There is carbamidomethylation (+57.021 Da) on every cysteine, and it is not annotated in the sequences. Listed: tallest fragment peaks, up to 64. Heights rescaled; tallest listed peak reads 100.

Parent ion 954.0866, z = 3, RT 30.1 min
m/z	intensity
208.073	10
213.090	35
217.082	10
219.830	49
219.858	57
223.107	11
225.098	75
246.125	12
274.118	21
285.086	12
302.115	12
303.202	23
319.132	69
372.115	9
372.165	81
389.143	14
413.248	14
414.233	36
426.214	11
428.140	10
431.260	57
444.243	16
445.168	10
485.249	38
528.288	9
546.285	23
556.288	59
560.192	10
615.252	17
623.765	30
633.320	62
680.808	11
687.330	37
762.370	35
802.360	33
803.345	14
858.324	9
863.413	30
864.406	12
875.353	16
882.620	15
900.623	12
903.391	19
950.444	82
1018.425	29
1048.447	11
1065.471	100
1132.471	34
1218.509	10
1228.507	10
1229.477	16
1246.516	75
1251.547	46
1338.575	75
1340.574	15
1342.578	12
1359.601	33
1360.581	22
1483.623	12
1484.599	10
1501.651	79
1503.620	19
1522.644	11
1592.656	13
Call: SHFLAMDTDNNIYSWDSTESDQGVK (high, 99%)
Theoretical neutral mass: 2859.2294 Da
Mass error: +3.0 ppm
Matched intensity: 76%
Neutral mass: 2859.238 Da
Order not fixed by the main ion series: S1-H2, G23-K25
Ion assignments:
y10	1065.471
y9	950.444
b3	372.165
y13	1501.651
b11	1246.516
y12	1338.575
b2	225.098
y6	633.320
b5	556.288
y4	431.260
y11	1251.547
b4	485.249
b6	687.330
y4-NH3	414.233
y7	762.370
b10	1132.471
b7	802.360
b12	1359.601
y8	863.413
b11(2+)	623.765
b9	1018.425
y5	546.285
y3	303.202
internal SW	274.118
b8	903.391
b11-NH3(2+)	615.252
b11-NH3	1229.477
internal SWD	389.143
y4-H2O	413.248
b14-NH3	1592.656
internal SW-CO	246.125
internal WD	302.115
b12-NH3	1342.578
y13-H2O	1483.623
y10-NH3	1048.447
b13	1522.644
b11-H2O	1228.507
internal TDNN	445.168
y13-NH3	1484.599
internal DT	217.082
a5	528.288

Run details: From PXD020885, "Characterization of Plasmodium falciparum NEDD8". The sample is from Saccharomyces cerevisiae. The sample: strain: BY4741; material: anti-HA immunoprecipitate of cell lysate; genotype: rub1 deletion expressing HA-tagged yeast Rub1; treatment: anti-HA immunoprecipitation; medium: YPD; extract: in-gel tryptic digest. The sample was digested using trypsin. The instrument in this experiment was Q Exactive HF; ions were fragmented by HCD.